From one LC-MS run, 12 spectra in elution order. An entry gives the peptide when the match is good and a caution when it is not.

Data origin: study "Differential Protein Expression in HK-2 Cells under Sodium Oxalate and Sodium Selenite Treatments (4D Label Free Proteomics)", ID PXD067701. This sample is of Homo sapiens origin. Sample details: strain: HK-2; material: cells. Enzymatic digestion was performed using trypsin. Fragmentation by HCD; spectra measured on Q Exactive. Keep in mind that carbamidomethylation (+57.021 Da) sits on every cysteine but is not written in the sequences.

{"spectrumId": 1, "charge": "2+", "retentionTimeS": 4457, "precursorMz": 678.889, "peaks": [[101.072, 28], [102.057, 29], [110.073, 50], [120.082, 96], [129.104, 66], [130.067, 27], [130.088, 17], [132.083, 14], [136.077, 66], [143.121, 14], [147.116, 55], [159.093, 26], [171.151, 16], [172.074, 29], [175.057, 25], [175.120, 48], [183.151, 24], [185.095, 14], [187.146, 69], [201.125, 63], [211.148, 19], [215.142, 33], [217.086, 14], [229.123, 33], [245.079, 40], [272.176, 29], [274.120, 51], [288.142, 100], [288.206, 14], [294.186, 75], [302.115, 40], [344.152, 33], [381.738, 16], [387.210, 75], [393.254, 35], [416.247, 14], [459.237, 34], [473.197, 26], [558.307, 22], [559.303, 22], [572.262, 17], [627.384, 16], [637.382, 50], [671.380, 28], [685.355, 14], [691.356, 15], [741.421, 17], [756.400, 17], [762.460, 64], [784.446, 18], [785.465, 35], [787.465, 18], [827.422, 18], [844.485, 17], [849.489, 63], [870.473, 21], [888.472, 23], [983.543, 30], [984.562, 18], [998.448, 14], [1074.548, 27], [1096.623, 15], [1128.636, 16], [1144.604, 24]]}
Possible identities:
- YPILENPEILR (90%)
Taxon: Homo sapiens
Precursor neutral mass: 1355.763 Da
Residues whose order the peaks leave open: Y1-P2, E8-I9
Peak assignments: 136.077 immonium Y, 175.120 y1+, 288.206 y2+, 627.384 y5+, 741.421 y6+, 827.422 b7+, 870.473 y7+, 983.543 y8+, 1096.623 y9+

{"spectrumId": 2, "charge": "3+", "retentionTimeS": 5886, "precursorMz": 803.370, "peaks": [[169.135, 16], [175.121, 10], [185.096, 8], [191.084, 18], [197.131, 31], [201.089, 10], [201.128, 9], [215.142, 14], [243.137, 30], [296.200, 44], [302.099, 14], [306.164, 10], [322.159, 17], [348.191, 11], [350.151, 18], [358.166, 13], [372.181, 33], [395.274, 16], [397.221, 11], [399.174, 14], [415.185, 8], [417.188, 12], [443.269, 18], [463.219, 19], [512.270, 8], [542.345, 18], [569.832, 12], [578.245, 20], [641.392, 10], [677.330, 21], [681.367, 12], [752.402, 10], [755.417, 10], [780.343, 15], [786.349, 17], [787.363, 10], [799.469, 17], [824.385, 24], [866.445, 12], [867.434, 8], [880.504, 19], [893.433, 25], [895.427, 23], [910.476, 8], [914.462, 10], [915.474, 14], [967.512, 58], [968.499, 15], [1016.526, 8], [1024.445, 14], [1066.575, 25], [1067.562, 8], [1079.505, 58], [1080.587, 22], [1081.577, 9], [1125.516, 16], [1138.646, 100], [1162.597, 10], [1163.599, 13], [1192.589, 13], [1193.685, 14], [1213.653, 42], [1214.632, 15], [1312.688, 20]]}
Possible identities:
- YWPSLAGEDTYTEAFVDSGGDK (90%)
Taxon: Homo sapiens
Precursor neutral mass: 2407.088 Da
Residues whose order the peaks leave open: Y1-W2, P3-Y11, T12-E13, F15-V16, S18-K22
Peak assignments: 322.159 a2+, 350.151 b2+, 463.219 y5+, 578.245 y6+, 824.385 y8+, 895.427 y9+, 1125.516 y11+

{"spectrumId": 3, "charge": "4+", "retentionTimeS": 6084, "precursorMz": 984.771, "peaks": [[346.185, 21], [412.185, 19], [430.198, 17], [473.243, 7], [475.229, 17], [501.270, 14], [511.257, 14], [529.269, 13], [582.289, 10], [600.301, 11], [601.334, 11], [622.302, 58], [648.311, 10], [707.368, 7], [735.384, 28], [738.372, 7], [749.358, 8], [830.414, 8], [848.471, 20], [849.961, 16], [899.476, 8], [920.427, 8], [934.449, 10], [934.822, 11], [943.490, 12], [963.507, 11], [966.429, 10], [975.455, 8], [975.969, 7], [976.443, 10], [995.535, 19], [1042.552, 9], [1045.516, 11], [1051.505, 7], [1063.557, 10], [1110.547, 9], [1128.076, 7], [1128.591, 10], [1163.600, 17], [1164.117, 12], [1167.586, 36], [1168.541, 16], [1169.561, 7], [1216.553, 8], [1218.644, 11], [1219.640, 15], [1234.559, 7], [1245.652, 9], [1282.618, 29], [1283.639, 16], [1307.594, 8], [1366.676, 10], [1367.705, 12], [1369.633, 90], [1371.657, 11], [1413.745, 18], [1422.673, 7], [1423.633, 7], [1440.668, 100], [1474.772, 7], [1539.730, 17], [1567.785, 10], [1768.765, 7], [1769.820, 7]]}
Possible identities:
- AMPVFEKPFYSAEIAESIQVHSPVVHVQANSPEGLK (90%)
Taxon: Homo sapiens
Precursor neutral mass: 3935.055 Da
Residues whose order the peaks leave open: A1-E13, S17-I18, H21-S22, P23-H26, Q28-K36
Peak assignments: 749.358 b13++, 849.961 y16++, 899.476 y17++, 943.490 y9+, 963.507 y18++, 1042.552 y10+, 1063.557 y20++, 1110.547 b20-H2O++, 1128.076 y21++, 1163.600 y22++, 1474.772 y14+
Likely co-fragmented peptide: SLGGDVASDGDFLIFEGNR (2+, m/z 984.98): 1234.559 b13+, 1369.633 y12+, 1440.668 y13+, 1539.730 y14+

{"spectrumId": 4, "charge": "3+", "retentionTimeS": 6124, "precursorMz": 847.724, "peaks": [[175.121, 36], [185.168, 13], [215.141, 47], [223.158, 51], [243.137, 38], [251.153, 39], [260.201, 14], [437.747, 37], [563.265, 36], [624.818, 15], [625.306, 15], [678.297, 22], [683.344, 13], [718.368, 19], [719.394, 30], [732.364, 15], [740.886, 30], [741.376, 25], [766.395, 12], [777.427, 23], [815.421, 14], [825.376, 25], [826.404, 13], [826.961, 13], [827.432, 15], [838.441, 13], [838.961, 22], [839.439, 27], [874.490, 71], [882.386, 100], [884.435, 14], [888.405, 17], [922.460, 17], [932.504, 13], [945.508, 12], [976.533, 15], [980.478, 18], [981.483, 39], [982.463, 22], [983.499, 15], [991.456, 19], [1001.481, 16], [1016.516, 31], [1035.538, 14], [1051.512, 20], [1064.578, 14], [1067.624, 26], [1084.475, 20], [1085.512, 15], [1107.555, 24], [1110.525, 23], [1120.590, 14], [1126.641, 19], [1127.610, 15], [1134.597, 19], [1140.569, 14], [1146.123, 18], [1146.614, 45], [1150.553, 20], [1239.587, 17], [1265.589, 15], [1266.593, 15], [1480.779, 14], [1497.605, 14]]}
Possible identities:
- ELMWLNEKEEEEVGFDWSDR (90%)
Taxon: Homo sapiens
Precursor neutral mass: 2540.150 Da
Residues whose order the peaks leave open: E1-L2, M3-W4, L5-V13, G14-F15, W17-D19
Peak assignments: 175.121 y1+, 215.141 a2+, 243.137 b2+, 563.265 y4+, 678.297 y5+, 882.386 y7+, 991.456 y16++

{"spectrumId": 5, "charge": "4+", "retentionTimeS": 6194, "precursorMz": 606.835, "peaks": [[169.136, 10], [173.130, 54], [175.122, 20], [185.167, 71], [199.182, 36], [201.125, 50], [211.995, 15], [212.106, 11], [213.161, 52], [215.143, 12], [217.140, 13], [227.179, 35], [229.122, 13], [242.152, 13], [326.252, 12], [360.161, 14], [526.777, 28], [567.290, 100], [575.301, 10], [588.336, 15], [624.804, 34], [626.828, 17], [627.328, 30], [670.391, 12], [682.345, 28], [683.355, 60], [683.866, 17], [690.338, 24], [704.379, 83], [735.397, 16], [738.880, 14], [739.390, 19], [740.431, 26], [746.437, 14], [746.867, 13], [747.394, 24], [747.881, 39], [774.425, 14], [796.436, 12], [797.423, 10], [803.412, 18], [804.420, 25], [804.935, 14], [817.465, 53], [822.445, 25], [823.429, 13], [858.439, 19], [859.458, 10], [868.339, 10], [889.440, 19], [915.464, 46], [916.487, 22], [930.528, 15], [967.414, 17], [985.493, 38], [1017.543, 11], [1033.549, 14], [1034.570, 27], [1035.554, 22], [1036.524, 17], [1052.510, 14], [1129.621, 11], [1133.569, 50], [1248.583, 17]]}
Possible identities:
- RVLGYDLLELSLHGPQETLDR (90%)
Taxon: Homo sapiens
Precursor neutral mass: 2423.311 Da
Residues whose order the peaks leave open: R1-D6, S11-L12, P15-D20
Peak assignments: 175.122 y1+, 626.828 y11++, 683.355 y12++, 704.379 b6+, 738.880 y13-H2O++, 746.437 b13-H2O++, 747.881 y13++, 804.420 y14++, 817.465 b7+, 858.439 y7+, 915.464 y8+, 930.528 b8+, 1052.510 y9+

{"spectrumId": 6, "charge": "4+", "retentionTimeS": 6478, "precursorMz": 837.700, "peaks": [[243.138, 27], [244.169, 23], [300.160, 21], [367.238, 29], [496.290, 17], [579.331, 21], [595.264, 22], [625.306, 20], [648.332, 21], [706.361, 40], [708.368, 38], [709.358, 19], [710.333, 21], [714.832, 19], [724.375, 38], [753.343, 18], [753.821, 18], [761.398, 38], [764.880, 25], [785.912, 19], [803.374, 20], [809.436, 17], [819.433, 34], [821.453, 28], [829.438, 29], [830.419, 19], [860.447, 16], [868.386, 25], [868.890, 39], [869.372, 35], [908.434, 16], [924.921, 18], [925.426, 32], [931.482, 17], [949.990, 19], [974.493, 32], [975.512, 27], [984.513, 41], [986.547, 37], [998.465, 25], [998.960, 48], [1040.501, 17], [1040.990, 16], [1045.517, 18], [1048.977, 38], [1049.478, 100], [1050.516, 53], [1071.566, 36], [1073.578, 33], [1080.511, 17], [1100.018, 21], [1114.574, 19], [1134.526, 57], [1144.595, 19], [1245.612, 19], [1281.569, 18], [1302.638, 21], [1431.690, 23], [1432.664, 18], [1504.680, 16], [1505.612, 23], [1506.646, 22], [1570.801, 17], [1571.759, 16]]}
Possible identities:
- ISPEKPITLAVGDGANDVSMIQEAHVGIGIMGK (60%)
- something unlisted (40%)
Precursor neutral mass: 3346.771 Da
Peak assignments: 785.912 y15++, 949.990 y18++, 1100.018 y22++, 1570.801 y15+

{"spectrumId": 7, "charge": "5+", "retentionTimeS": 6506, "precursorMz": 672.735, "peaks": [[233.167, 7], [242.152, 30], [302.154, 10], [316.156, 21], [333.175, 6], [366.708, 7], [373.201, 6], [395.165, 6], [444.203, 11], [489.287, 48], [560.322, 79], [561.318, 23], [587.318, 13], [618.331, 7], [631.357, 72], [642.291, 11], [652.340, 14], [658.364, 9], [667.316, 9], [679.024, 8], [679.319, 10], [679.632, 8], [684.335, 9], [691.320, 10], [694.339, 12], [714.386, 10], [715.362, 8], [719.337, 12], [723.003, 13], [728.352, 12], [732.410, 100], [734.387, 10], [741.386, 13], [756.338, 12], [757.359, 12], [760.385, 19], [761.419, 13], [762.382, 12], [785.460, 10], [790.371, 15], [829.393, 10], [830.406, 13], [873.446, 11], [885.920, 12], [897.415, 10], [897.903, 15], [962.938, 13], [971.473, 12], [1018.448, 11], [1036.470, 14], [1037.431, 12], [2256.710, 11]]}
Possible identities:
- SDLQMAVLSFEKDDDHNGHIDFITAASNLR (60%)
- something unlisted (40%)
Precursor neutral mass: 3358.639 Da
Peak assignments: 242.152 int LQ, 316.156 b3+, 366.708 y7++, 444.203 b4+, 489.287 y4+, 560.322 y5+, 631.357 y6+, 714.386 y7-H2O+, 715.362 y7-NH3+, 728.352 b7-NH3+, 732.410 y7+, 790.371 b14++

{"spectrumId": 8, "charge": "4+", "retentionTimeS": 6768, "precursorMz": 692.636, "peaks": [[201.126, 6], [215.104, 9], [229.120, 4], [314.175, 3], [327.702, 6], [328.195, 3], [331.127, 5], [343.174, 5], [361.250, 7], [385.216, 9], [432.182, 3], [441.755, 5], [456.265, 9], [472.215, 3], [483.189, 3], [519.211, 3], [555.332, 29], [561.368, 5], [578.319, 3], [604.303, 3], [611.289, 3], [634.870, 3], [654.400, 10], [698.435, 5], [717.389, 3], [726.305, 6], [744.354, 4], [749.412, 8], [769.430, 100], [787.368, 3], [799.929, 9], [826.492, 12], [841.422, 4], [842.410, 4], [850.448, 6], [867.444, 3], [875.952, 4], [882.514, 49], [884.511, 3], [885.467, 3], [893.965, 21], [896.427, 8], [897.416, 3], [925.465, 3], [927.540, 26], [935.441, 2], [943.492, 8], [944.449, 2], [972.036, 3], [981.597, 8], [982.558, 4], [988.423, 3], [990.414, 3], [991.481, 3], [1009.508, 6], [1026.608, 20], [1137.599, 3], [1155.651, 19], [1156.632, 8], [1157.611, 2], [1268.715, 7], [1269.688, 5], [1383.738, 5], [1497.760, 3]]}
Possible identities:
- TGVAVARAVGSVTVYYEVAGHLRTYK (60%)
- something unlisted (40%)
Precursor neutral mass: 2766.515 Da
Peak assignments: 328.195 b7++, 441.755 b10++, 578.319 y10-H2O++, 634.870 b14++, 799.929 y13++, 841.422 y14-H2O++, 850.448 y14++, 882.514 b10+, 943.492 y16++, 1156.632 y10-NH3+, 1268.715 b14+

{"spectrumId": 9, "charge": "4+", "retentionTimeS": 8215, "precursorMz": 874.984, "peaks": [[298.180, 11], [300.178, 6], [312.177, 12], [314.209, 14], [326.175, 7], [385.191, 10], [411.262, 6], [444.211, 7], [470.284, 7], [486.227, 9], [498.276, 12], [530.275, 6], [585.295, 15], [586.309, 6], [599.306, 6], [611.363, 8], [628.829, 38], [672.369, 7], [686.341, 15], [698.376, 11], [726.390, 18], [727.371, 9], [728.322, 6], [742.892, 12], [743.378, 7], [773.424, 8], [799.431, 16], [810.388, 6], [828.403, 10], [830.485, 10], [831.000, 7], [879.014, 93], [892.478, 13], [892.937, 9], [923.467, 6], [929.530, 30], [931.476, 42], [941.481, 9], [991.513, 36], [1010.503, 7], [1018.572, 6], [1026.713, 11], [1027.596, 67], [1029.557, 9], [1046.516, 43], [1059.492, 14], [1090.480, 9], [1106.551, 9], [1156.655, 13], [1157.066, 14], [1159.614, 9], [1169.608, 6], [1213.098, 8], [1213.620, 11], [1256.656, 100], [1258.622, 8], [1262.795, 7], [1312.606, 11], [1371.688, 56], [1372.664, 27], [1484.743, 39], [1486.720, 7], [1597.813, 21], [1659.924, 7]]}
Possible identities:
- VEGEAVICNSPSSIPVTPPGQDHVAVTIQLLLR (90%)
Taxon: Homo sapiens
Precursor neutral mass: 3495.907 Da
Residues whose order the peaks leave open: V1-A5, C8-S10, P11-I14, P15-V16, P19-D22, H23-T27, I28-R33
Peak assignments: 298.180 int SIP, 314.209 int VTI, 411.262 int IPVT, 486.227 b5+, 585.295 b6+, 698.376 b7+, 830.485 y15++, 879.014 y16++, 929.530 y17++, 1018.572 y19-H2O++, 1027.596 y19++, 1059.492 b10+, 1262.795 y11+, 1312.606 b13-H2O+, 1371.688 b27++, 1659.924 y15+

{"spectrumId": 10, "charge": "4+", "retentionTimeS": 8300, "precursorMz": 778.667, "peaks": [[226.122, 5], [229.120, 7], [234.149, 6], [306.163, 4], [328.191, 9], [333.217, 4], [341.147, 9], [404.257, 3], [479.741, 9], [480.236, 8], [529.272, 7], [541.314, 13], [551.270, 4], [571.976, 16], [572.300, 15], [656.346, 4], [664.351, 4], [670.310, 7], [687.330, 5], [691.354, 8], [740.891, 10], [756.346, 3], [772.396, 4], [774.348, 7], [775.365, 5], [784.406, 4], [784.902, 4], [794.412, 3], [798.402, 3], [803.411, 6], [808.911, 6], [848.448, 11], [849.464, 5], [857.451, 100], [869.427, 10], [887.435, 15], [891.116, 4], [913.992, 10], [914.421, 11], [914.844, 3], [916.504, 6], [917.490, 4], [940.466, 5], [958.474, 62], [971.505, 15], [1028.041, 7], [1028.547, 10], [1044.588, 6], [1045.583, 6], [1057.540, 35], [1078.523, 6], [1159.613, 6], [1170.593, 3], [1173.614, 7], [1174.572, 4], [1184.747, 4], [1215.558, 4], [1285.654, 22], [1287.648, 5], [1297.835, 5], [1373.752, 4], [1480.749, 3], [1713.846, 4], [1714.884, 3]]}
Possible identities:
- SVTHFDSLAVIDIPGADTLDKLFDHAVSK (99%)
Taxon: Homo sapiens
Precursor neutral mass: 3110.639 Da
Residues whose order the peaks leave open: S1-S7, G15-D17, T18-L19, S28-K29
Peak assignments: 226.122 int PGA, 229.120 int ID, 234.149 y2+, 306.163 y8+++, 328.191 int VID, 333.217 y3+, 341.147 int PGAD, 404.257 y4+, 479.741 b9++, 529.272 b10++, 541.314 y5+, 571.976 y16+++, 656.346 y6+, 756.346 b7-H2O+, 774.348 b7+, 803.411 y7+, 808.911 y15++, 848.448 y16-H2O++, 857.451 y16++, 869.427 b8-H2O+, 887.435 b8+, 913.992 y17++, 916.504 y8+, 940.466 b9-H2O+, 958.474 b9+, 971.505 y18++, 1028.041 y19++, 1028.547 y19++ iso1, 1044.588 y9+, 1045.583 y9+ iso1, 1057.540 b10+, 1159.613 y10+, 1285.654 b12+, 1373.752 y12+

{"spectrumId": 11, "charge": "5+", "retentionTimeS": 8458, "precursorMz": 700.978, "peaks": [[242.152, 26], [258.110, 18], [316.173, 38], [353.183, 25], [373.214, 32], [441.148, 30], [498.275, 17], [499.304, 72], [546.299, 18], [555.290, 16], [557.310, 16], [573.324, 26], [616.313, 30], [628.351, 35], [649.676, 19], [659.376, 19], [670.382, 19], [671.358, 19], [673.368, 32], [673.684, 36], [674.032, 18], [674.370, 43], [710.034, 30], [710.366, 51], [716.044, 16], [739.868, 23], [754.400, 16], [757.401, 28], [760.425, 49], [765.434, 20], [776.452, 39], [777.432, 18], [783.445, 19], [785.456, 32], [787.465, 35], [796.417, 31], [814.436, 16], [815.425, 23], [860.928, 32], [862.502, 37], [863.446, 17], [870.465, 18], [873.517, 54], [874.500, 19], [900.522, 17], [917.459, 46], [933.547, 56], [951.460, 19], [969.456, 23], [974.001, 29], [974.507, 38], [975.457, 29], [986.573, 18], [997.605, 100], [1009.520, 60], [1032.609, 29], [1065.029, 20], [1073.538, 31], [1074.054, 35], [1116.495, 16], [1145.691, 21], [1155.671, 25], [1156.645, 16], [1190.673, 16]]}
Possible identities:
- MALIQLGSVEEAIQALIELHNHDLGENHHLR (90%)
Taxon: Homo sapiens
Precursor neutral mass: 3499.854 Da
Residues whose order the peaks leave open: M1-L3, I4-Q5, L6-S8, E10-I13, E18-L19, H20-R31
Peak assignments: 316.173 b3+, 557.310 b5+, 649.676 y16+++, 716.044 y18+++, 739.868 y12++, 814.436 b8+, 860.928 y14++, 863.446 y22+++, 917.459 y15++, 974.001 y16++, 974.507 y16++ iso1, 1009.520 y17++, 1065.029 y18-NH3++, 1073.538 y18++

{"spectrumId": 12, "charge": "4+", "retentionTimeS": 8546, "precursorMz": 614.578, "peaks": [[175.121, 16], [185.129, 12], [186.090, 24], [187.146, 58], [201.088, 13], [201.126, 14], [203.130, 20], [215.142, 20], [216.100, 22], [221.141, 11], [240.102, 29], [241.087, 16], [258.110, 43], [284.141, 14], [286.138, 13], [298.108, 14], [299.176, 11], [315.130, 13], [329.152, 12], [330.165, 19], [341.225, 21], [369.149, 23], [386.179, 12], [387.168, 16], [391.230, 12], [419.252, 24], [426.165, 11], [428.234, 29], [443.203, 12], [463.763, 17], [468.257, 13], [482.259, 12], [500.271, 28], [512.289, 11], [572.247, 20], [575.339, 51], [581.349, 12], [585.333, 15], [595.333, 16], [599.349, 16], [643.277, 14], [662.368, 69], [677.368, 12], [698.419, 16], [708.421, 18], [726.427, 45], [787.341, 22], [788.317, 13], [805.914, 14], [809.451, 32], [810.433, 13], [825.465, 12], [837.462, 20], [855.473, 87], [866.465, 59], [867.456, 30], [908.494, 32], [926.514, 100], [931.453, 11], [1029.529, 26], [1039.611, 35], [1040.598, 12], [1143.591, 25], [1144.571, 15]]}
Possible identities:
- TIDIGVVTAEEALNYGFSGVMLR (99%)
Taxon: Homo sapiens
Precursor neutral mass: 2454.283 Da
Residues whose order the peaks leave open: T1-I2, I4-G5, T8-L13, G19-V20, M21-L22
Peak assignments: 175.121 y1+, 187.146 a2+, 215.142 b2+, 299.176 int ALN, 330.165 b3+, 419.252 y3+, 482.259 b5-H2O+, 500.271 b5+, 575.339 y5+, 599.349 b6+, 662.368 y6+, 698.419 b7+, 809.451 y7+, 866.465 y8+, 1029.529 y9+, 1143.591 y10+